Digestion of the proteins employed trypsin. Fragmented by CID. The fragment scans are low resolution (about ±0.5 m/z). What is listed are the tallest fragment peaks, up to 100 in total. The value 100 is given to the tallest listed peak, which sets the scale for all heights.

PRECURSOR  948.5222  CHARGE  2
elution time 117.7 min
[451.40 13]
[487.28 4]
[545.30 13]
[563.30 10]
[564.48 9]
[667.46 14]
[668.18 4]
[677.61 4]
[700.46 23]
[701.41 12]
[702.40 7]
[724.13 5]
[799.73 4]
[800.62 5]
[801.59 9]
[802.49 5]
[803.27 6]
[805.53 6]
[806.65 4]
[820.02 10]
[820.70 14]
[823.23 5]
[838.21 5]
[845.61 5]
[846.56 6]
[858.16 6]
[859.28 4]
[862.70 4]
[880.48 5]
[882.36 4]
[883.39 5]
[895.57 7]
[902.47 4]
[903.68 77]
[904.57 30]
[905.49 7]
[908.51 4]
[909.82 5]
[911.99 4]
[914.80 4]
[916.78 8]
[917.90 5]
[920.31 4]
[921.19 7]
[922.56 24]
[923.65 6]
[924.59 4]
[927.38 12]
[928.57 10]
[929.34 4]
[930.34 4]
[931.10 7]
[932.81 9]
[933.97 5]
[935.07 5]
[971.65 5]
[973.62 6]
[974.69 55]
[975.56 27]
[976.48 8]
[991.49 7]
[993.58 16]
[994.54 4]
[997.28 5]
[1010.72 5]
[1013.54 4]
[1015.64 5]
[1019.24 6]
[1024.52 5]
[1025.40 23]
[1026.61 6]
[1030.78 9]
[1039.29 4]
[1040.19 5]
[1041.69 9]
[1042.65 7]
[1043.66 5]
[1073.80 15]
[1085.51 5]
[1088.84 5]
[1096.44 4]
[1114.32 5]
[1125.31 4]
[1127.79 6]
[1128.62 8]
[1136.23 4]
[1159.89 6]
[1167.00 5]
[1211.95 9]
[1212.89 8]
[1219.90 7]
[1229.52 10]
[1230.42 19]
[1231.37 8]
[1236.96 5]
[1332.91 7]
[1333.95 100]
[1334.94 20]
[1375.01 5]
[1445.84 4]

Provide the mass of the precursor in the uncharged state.
A neutral mass of 1895.030 Da follows from (m/z − 1.00728) × 2.

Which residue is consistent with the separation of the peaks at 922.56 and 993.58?
The peaks are 71.02 apart, matching alanine (A) with residue mass 71.04.

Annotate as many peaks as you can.
451.40,y1
564.48,y2
677.61,y3
806.65,y4
903.68,y5
974.69,y6
1073.80,y7
1333.95,y9
667.46,y9^2
563.30,b5
922.56,b8
993.58,b9
1445.84,b13
545.30,b5-H2O
805.53,b7-H2O
904.57,y5 M+1
923.65,b8 M+1
994.54,b9 M+1
1334.94,y9 M+1

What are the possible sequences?
1. MC(cam)GTLPYVAPELLK(tmtpro) (99%)

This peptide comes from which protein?
Serine/threonine-protein kinase Chk1 (CHEK1, O14757), residues 167 to 180.